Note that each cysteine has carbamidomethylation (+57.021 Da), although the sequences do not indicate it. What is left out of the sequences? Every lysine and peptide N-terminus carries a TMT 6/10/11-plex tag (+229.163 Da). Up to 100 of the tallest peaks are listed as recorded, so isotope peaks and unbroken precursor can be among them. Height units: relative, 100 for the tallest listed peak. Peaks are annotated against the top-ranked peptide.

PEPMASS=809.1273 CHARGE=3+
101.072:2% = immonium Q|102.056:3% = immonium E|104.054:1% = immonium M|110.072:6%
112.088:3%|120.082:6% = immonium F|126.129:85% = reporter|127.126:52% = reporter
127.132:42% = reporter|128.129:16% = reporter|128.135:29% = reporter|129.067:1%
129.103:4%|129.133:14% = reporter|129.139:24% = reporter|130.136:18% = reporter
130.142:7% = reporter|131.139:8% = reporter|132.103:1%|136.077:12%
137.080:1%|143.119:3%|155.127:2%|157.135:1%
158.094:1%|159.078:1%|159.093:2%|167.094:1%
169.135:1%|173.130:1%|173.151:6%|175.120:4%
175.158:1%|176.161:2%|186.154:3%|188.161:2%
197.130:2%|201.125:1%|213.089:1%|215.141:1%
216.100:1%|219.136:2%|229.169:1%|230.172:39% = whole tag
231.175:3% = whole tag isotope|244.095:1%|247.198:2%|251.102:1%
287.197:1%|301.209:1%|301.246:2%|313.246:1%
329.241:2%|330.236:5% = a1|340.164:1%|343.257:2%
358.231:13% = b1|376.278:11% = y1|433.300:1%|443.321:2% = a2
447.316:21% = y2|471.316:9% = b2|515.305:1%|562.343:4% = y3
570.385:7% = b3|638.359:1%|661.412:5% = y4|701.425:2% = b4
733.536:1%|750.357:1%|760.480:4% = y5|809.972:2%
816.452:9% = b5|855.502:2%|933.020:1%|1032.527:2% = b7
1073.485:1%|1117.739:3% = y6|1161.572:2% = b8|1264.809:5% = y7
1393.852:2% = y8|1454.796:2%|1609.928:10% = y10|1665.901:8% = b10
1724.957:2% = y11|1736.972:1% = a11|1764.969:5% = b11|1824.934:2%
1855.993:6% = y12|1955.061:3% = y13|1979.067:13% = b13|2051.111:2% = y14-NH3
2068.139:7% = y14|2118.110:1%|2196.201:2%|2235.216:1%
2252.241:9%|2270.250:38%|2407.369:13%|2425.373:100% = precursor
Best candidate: QLVMDSEEFKVVDAK
ID confidence: confident, 99%
Elemental formula: C100[13C]12H184N21[15N]3O32S | Calculated mass: 2424.3543 Da | Intensity explained: 79% | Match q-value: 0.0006 | From protein: Polyhydroxyalkanoate synthesis repressor PhaR (phaR, Q0KBP6) | Residues: 36-50 | Protein's organism: Cupriavidus necator | Measured neutral mass: 2424.360 Da | Residues whose order the peaks leave open: S6-E7

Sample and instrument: Organism(s): Cupriavidus necator H16. Cells lysed in urea or heated over a 30–100 °C gradient then lysed; tryptic digestion, TMT-10plex labelling for thermal profiling; nano-LC C18, 300 min gradient; Q Exactive positive mode, top-12 DDA HCD; MaxQuant search. Experimental condition: strain: H16; material: cells. The digest was prepared with trypsin. The experiment used Q Exactive as its mass spectrometer. Fragments with a clear isotope pattern were recalculated as singly charged ions.